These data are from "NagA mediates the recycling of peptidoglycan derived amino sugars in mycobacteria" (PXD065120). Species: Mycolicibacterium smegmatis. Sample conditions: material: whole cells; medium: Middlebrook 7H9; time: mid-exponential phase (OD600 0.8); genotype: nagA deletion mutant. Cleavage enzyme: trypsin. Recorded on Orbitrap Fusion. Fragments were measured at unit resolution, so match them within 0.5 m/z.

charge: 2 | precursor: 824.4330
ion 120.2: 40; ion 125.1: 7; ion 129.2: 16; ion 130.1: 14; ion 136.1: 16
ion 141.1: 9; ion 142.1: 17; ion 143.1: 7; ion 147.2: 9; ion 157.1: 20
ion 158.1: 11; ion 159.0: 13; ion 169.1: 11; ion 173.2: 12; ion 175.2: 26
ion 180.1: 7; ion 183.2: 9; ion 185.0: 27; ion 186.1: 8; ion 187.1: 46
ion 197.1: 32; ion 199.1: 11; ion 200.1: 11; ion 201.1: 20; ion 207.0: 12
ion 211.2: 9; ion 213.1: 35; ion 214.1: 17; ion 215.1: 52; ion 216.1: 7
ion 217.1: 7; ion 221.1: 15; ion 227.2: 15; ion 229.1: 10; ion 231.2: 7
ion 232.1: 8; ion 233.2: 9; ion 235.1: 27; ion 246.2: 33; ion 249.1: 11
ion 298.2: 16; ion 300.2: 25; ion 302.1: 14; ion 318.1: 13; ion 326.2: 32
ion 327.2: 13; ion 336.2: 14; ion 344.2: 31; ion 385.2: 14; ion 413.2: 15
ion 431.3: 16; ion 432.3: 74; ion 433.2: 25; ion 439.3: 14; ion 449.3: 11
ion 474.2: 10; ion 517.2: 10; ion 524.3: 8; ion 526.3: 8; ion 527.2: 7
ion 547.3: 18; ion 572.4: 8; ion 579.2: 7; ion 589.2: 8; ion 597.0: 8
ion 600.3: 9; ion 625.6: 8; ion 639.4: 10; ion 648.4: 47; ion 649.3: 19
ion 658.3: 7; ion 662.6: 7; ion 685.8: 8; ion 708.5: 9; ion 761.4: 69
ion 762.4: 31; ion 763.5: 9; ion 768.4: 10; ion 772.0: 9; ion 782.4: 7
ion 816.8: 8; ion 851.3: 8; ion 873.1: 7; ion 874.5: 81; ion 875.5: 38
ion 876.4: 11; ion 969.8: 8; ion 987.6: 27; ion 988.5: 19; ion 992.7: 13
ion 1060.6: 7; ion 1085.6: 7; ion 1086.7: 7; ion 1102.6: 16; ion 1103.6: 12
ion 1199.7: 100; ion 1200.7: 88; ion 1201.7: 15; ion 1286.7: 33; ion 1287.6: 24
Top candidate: LTFSPDILLTDGEAR [99%]
Theoretical neutral mass: 1646.8516 Da | Error: -0.1 ppm | Cleavages seen: 12 of 14 | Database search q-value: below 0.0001
Fragment assignments: Imm-F 120.2 | y1-H2O 157.1 | y1 175.2 | a2 187.1 | b2-H2O 197.1 | b2 215.1 | y2 246.2 | b3-H2O 344.2 | b4-H2O 431.3 | y4 432.3 | y4 iso1 433.2 | b4 449.3 | y5 547.3 | y6 648.4 | y6 iso1 649.3 | y7 761.4 | y7 iso1 762.4 | y8 874.5 | y8 iso1 875.5 | y9 987.6 | y9 iso1 988.5 | y10-NH3 1085.6 | y10 1102.6 | y10 iso1 1103.6 | y11 1199.7 | y11 iso1 1200.7 | y12 1286.7 | y12 iso1 1287.6